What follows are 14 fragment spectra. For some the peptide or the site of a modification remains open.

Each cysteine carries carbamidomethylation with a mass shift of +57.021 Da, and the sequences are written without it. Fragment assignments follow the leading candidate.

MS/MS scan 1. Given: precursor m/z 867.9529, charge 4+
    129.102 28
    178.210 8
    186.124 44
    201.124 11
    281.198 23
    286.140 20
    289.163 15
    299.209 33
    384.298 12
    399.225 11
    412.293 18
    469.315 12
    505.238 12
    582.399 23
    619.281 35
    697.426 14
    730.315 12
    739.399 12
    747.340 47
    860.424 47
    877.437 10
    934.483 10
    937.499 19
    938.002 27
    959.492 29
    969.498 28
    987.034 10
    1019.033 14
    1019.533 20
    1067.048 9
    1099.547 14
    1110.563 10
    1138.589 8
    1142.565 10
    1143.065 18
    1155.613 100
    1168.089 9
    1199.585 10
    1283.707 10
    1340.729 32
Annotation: 289.16: y3, 505.24: y5, 619.28: y6, 747.34: y7, 860.42: y8, 959.49: y9, 1155.61: y11, 1283.71: y12, 1340.73: y13, 739.40: y14++, 877.44: y16++, 969.50: y18++, 1019.03: y19++, 1142.57: y21++, 1199.59: y22++, 186.12: b2, 299.21: b3, 412.29: b4, 469.32: b5, 582.40: b6, 697.43: b7, 730.32: y7-NH3, 1138.59: y11-NH3, 937.50: y18-CH4SO++, 987.03: y19-CH4SO++, 1110.56: y21-CH4SO++, 281.20: b3-H2O, 384.30: a4, 286.14: GID internal, 399.23: IGID internal, 938.00: y18-CH4SO++ M+1, 1019.53: y19++ M+1, 1143.07: y21++ M+1
Hits:
- GKIIGIDLGTTNSCVAIM[+15.9949]EHGKPVVIQNSEGGR with an M+2 precursor (confidence 99%)
Order taken from the database: G1-K2, L8-T11, S13-C14, A16-I17, M18-E19, P23-V24, S29-E30, G31-R33

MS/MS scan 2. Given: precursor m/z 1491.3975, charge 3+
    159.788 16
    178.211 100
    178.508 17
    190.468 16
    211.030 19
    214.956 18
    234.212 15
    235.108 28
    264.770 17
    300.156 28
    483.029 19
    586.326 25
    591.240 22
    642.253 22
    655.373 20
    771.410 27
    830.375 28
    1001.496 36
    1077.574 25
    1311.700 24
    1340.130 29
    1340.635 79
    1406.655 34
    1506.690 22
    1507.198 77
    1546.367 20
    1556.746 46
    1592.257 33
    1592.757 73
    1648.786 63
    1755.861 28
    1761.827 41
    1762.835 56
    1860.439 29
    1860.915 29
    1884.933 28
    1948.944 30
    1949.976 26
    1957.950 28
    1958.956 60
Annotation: none
Hits: not identified

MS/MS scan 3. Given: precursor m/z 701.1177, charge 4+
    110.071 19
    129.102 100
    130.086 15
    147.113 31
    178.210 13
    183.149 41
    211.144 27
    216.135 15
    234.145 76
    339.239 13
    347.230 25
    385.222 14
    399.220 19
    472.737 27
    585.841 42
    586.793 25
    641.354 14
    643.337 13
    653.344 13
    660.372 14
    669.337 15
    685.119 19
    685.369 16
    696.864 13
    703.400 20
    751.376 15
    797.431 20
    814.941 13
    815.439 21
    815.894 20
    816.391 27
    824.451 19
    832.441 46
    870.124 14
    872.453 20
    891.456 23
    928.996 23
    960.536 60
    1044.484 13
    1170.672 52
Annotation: 147.11: y1, 234.15: y2, 347.23: y3, 703.40: y6, 832.44: y7, 960.54: y8, 1170.67: y10, 585.84: y10++, 814.94: y14++, 872.45: y15++, 929.00: y16++, 891.46: y23+++, 339.24: b3, 660.37: b6, 797.43: b7, 399.22: b7++, 472.74: b8++, 586.79: b10++, 643.34: b11++, 751.38: b13++, 815.89: b14++, 129.10: y1-H2O, 130.09: y1-NH3, 216.14: y2-H2O, 641.35: y11-H2O++, 183.15: PL-CO internal, 211.14: PL internal, 669.34: PLFSSH internal, 110.07: immonium H, 815.44: y14++ M+1, 816.39: b14++ M+1
Hits:
- KPLFSSHM[+15.9949]LDLSEEPIKENIEISK with an M+1 precursor (confidence 99%)
Order taken from the database: P2-L3, F4-S6, S12-E13, P15-I16, N19-E21

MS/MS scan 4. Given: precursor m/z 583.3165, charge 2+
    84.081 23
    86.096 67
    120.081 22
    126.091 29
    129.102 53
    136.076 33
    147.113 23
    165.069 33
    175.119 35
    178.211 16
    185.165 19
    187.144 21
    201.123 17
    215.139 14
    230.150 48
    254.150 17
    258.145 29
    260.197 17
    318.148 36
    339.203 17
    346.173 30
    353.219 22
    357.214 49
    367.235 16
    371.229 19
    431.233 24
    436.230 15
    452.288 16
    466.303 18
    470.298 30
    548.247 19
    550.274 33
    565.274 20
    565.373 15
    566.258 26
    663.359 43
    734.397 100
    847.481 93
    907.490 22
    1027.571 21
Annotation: 175.12: y1, 436.23: y4, 550.27: y5, 663.36: y6, 734.40: y7, 847.48: y8, 318.15: b2, 431.23: b3, 254.15: b2-CH4SO, 367.24: b3-CH4SO, 84.08: immonium K-NH3, 86.10: immonium L/I, 120.08: immonium F
Hits:
- [+42.0106]-M[+15.9949]KLAINGFGR with an M+1 precursor (confidence 99%)
Order taken from the database: M1-K2, G7-G9

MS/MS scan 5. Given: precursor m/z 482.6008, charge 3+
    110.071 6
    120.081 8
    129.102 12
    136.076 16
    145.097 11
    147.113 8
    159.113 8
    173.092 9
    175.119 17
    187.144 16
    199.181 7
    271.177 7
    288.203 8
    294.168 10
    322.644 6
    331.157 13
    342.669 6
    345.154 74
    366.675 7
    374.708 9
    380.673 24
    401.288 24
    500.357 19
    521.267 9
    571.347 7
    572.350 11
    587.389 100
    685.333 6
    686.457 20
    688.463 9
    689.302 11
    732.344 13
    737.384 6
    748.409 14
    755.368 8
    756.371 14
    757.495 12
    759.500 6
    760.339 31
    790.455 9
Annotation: none
Hits: unassigned

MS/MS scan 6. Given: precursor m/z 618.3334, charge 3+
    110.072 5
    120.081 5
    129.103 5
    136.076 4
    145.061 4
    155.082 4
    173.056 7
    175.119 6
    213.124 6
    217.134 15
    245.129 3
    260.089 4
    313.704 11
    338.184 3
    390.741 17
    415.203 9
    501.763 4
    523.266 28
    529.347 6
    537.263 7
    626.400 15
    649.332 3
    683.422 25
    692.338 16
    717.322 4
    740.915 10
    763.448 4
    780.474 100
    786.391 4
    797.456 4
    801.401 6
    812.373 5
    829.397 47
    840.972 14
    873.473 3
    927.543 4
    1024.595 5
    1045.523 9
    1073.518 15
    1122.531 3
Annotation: 175.12: y1, 529.35: y5, 626.40: y6, 313.70: y6++, 683.42: y7, 780.47: y8, 390.74: y8++, 927.54: y9, 1024.60: y10, 740.92: y13++, 797.46: y14++, 840.97: y15++, 763.45: y8-NH3, 155.08: PG internal, 217.13: PF-CO internal, 245.13: PF internal, 110.07: immonium H, 120.08: immonium F, 136.08: immonium Y
Hits:
- [+42.0106]-ESLYRHPFPGPGLAIR with an M+1 precursor (confidence 99%)
Order taken from the database: Y4-H6, G12-I15

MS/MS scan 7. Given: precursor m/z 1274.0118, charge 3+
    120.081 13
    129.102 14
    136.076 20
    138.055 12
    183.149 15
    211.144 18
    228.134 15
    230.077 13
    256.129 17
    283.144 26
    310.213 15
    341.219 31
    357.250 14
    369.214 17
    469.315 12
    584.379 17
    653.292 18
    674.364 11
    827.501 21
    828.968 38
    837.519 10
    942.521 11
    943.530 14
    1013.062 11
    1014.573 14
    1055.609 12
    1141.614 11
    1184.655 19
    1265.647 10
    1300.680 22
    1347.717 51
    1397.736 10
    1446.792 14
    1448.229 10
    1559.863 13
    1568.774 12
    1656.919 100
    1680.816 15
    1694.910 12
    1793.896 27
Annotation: none
Hits: unidentified

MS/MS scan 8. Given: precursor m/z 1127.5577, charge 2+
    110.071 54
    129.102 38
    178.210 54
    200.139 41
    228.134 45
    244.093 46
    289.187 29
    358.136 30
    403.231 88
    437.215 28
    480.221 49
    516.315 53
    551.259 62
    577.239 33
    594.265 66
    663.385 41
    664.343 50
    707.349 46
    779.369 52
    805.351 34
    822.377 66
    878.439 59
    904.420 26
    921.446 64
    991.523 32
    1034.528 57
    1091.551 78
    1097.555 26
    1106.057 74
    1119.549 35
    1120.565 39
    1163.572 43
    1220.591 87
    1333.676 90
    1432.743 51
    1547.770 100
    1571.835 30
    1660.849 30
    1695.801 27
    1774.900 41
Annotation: none
Hits: no reliable match

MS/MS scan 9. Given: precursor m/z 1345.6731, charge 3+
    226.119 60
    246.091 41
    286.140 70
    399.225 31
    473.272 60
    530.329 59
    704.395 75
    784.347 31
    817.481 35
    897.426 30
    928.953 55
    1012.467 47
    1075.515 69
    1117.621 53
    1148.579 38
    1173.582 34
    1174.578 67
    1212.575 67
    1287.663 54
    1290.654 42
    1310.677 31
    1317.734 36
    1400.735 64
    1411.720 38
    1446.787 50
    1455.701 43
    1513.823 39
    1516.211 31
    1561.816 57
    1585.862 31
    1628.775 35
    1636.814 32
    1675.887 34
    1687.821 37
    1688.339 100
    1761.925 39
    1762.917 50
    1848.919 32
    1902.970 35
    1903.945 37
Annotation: none
Hits: no reliable match

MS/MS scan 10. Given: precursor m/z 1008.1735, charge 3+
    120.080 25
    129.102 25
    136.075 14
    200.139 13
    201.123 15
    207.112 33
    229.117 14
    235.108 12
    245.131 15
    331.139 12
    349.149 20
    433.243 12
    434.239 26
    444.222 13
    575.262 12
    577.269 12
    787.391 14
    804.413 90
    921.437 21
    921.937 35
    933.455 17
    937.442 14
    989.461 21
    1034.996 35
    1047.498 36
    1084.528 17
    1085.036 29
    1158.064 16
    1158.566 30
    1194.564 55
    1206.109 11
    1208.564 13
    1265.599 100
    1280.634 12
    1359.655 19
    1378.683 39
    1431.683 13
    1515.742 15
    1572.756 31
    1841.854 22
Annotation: none
Hits: no peptide assigned

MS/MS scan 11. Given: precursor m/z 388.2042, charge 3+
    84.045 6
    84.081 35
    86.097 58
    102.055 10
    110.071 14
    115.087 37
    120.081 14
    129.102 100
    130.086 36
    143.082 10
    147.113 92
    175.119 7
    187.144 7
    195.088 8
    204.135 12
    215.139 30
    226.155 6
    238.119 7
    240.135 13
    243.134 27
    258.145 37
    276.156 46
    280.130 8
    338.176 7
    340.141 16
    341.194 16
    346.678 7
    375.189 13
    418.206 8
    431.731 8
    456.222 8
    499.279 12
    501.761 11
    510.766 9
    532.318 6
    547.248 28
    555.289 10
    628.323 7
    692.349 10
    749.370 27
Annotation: 147.11: y1, 204.14: y2, 341.19: y3, 456.22: y4, 555.29: y5, 692.35: y6, 346.68: y6++, 749.37: y7, 375.19: y7++, 431.73: y8++, 510.77: y10++, 129.10: y1-H2O, 130.09: y1-NH3, 501.76: y10-H2O++, 187.14: TI-CO internal, 195.09: GH internal, 215.14: TI internal, 84.08: immonium K-NH3, 86.10: immonium L/I, 110.07: immonium H
Hits:
- [+42.0106]-VGTIGHVDHGK with an M+1 precursor (confidence 90%)
Order taken from the database: G2-T3

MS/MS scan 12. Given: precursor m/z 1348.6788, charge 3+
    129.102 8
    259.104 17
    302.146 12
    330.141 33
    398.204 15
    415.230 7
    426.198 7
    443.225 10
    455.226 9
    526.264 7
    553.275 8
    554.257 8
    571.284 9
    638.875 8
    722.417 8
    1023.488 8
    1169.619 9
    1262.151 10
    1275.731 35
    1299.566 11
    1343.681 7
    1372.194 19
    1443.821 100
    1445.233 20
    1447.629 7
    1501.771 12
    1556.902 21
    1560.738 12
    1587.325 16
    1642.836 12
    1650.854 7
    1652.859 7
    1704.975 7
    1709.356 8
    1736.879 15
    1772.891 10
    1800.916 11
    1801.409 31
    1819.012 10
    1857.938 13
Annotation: none
Hits: unassigned

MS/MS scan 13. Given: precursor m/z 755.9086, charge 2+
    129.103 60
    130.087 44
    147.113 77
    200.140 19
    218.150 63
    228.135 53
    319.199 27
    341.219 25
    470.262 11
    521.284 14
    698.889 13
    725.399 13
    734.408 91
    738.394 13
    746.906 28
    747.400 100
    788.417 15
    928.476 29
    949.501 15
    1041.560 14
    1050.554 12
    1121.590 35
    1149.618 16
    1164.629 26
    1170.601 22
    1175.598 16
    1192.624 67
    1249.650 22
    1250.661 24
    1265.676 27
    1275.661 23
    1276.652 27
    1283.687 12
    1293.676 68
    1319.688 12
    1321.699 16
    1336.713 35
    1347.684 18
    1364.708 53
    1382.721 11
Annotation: 147.11: y1, 928.48: y8, 1041.56: y9, 521.28: y9++, 1170.60: y10, 1283.69: y11, 228.14: b2, 341.22: b3, 470.26: b4, 1364.71: b12, 129.10: y1-H2O, 130.09: y1-NH3, 1347.68: b12-NH3, 200.14: a2, 1336.71: a12, 746.91: prec-H2O++, 747.40: prec-NH3++
Hits:
- LNLEIDPN[+0.9840]AQRVK (confidence 65%)
- LNLEIDPNAQ[+0.9840]RVK (confidence 25%)

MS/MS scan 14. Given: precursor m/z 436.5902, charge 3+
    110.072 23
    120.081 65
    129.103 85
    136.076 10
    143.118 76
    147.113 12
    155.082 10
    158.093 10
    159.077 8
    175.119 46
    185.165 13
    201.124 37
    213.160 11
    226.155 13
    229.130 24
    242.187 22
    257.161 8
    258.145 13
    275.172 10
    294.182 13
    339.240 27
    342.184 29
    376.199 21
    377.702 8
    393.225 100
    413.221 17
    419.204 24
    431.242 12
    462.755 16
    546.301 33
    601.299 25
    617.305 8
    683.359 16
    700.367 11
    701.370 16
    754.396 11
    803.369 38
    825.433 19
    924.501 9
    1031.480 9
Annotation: none
Hits: no confident match

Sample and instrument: Sample organism: Borreliella burgdorferi.